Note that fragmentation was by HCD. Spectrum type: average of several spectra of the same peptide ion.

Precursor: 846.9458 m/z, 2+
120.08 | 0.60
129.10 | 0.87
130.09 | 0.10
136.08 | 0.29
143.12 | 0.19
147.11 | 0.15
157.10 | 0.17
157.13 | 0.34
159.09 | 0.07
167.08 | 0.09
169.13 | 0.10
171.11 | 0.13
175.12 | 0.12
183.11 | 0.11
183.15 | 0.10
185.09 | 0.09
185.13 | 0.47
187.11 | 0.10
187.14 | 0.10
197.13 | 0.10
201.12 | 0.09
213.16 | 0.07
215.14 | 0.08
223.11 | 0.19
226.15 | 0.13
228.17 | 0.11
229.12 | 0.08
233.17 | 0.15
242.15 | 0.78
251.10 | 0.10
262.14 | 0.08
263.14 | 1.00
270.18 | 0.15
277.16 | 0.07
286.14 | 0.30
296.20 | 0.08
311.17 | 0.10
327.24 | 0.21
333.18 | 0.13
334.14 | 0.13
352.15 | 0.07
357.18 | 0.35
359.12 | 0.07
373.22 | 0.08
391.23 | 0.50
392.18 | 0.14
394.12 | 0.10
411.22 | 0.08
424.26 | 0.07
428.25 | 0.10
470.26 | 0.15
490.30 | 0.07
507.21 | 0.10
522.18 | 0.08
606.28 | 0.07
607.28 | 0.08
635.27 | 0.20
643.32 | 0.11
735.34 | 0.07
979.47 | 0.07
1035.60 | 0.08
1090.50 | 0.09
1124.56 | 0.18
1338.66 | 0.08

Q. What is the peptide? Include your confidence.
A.
1. IAGLDVGADDYLVKPF, 0.99

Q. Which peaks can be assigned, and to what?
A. 120.08 [imm F], 129.10 [internal-VG-CO], 136.08 [imm Y], 143.12 [internal-GL-CO], 157.10 [internal-VG], 157.13 [a2], 171.11 [internal-GL], 185.13 [b2], 201.12 [internal-LD-CO], 213.16 [internal-LV], 226.15 [internal-KP], 228.17 [internal-VK], 229.12 [internal-LD], 242.15 [b3], 263.14 [y2], 277.16 [internal-YL], 286.14 [internal-GLD], 357.18 [internal-AGLD], 359.12 [internal-GADD], 373.22 [y3-H2O], 391.23 [y3], 392.18 [internal-DYL], 394.12 [internal-DDY], 470.26 [b5], 490.30 [y4], 507.21 [internal-DDYL], 979.47 [y8-NH3], 1090.50 [b11], 1124.56 [y10], 1338.66 [y12]

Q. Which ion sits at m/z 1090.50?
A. Peak at m/z 1090.50, assigned b11: the first 11 residues (IAGLDVGADDY), charge 1+.

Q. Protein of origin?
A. Transcriptional regulatory protein BasR (basR, P30843), residues 88 to 103.